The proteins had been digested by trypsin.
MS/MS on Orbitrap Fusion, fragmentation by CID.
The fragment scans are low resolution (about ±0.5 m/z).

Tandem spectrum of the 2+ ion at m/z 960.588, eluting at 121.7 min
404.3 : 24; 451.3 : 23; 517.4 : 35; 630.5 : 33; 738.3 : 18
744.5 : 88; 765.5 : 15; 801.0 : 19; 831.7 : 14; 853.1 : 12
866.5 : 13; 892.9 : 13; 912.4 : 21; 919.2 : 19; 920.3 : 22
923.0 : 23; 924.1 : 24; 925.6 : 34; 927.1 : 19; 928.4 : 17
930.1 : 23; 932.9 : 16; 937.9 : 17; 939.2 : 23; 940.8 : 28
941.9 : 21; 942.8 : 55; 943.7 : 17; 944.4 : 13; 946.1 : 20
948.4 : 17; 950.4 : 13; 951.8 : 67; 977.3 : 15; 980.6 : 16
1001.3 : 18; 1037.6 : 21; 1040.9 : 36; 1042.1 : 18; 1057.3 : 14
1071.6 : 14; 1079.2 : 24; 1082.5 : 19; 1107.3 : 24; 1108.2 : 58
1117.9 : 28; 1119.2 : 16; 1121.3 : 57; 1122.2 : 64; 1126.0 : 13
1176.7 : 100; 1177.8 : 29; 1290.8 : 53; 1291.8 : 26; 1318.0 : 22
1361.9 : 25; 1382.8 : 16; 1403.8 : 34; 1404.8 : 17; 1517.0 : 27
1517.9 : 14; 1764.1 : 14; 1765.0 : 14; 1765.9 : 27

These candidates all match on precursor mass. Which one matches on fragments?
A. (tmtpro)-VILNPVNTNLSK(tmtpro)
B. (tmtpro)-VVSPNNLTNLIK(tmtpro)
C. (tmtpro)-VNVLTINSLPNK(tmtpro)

Option A.

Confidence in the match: 0.99
What each peak is: y8 at 1176.7, b4 at 744.5, parent-H2O²⁺ at 951.8, y9 at 1290.8, b2 at 517.4, y10 at 1403.8, b3 at 630.5, y8 13C at 1177.8, b6 at 940.8, y11 at 1517.0, y9 13C at 1291.8, b1 at 404.3, y1 at 451.3, b6 13C at 941.9, b7-NH3 at 1037.6, y10 13C at 1404.8, y6 at 980.6, b10 at 1382.8, y4 at 765.5, y11 13C at 1517.9, y5 at 866.5